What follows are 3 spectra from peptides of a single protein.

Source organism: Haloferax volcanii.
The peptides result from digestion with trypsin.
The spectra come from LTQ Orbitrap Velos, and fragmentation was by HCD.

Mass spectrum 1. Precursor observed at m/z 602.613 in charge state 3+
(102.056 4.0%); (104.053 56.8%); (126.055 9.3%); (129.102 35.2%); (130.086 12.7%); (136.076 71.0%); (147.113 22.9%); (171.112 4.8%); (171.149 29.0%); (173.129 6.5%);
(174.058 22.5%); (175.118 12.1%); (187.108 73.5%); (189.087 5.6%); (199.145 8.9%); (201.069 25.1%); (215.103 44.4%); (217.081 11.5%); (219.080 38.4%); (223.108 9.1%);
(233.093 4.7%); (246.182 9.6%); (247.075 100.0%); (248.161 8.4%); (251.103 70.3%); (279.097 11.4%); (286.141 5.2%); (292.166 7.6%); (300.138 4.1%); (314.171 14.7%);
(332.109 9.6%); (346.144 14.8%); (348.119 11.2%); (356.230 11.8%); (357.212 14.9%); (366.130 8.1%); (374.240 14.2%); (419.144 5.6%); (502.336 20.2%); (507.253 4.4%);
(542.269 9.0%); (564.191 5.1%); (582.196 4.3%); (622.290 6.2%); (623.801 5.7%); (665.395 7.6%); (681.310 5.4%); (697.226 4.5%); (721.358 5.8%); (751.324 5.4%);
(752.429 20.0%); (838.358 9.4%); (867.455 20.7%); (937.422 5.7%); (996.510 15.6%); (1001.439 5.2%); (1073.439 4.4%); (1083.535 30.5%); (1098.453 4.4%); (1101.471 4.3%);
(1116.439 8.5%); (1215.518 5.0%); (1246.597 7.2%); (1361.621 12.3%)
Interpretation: MDVVDYSEDSYKQVK 99%
Peak labels:
  102.056 immonium E
  104.053 immonium M
  129.102 y1-H2O
  130.086 y1-NH3
  136.076 immonium Y
  147.113 y1
  171.149 int VV-CO
  187.108 int DV-CO
  189.087 int SE-CO
  199.145 int VV
  215.103 int DV
  217.081 int SE
  219.080 a2
  223.108 int YS-CO
  233.093 int YS-H2O
  246.182 y2
  247.075 b2
  251.103 int YS
  279.097 int DY
  292.166 int YK
  314.171 int DVV
  332.109 int SED
  346.144 b3
  348.119 int DYS-H2O
  356.230 y3-H2O
  357.212 y3-NH3
  366.130 int DYS
  374.240 y3
  419.144 int SEDS
  502.336 y4
  507.253 int SYKQ
  542.269 y9^2+
  623.801 y10^2+
  665.395 y5
  681.310 y11^2+
  752.429 y6
  867.455 y7
  1083.535 y9
  1246.597 y10
  1361.621 y11

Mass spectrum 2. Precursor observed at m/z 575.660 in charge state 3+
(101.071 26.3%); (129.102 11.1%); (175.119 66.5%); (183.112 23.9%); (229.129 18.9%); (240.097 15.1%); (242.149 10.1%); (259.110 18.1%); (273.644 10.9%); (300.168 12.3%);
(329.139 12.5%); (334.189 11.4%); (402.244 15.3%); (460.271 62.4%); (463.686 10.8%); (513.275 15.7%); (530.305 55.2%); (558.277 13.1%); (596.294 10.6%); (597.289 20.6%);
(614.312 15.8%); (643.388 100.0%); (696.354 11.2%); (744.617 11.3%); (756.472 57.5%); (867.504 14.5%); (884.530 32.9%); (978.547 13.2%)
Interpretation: QVKEEVQQLLQQVR 99%
Peak labels:
  101.071 a1
  175.119 y1
  242.149 int QL
  402.244 y3
  513.275 y4-NH3
  530.305 y4
  597.289 b5-NH3
  614.312 b5
  643.388 y5
  696.354 b6-NH3
  756.472 y6
  867.504 y7-NH3
  884.530 y7

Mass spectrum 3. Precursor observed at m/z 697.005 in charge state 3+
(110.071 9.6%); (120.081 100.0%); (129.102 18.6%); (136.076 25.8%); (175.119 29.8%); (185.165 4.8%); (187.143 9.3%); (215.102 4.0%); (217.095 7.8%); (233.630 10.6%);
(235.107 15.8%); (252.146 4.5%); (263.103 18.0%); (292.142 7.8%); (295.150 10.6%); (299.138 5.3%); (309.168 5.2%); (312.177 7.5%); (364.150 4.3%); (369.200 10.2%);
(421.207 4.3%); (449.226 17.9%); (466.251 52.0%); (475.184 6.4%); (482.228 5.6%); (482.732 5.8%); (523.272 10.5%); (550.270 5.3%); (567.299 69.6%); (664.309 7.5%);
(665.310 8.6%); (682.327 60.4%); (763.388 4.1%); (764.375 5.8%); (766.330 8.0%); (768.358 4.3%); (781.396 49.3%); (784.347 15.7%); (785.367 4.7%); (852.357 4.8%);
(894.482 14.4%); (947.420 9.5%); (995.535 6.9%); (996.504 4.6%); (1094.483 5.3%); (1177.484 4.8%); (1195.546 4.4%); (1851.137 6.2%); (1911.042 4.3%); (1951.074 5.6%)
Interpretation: FDTEKYYFTIVDTPGHR 99%
Peak labels:
  110.071 immonium H
  120.081 immonium F
  136.076 immonium Y
  175.119 y1
  215.102 int VD
  233.630 y4^2+
  235.107 a2
  263.103 b2
  292.142 int PGH
  295.150 y2-NH3
  312.177 y2
  364.150 b3
  369.200 y3
  421.207 int EKY
  449.226 y4-NH3
  466.251 y4
  475.184 b4-H2O
  550.270 y5-NH3
  567.299 y5
  664.309 y6-H2O
  682.327 y6
  763.388 y7-H2O
  764.375 y7-NH3
  781.396 y7
  784.347 b6
  894.482 y8
  947.420 b7
  995.535 y9
  1094.483 b8

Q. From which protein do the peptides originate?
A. Elongation factor 1-alpha (tef1a2, D4GWR0).

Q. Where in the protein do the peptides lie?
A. FDTEKYYFTIVDTPGHR (79-95), MDVVDYSEDSYKQVK (147-161), QVKEEVQQLLQQVR (159-172).

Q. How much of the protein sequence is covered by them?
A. 10% of the protein: 43 of 420 residues.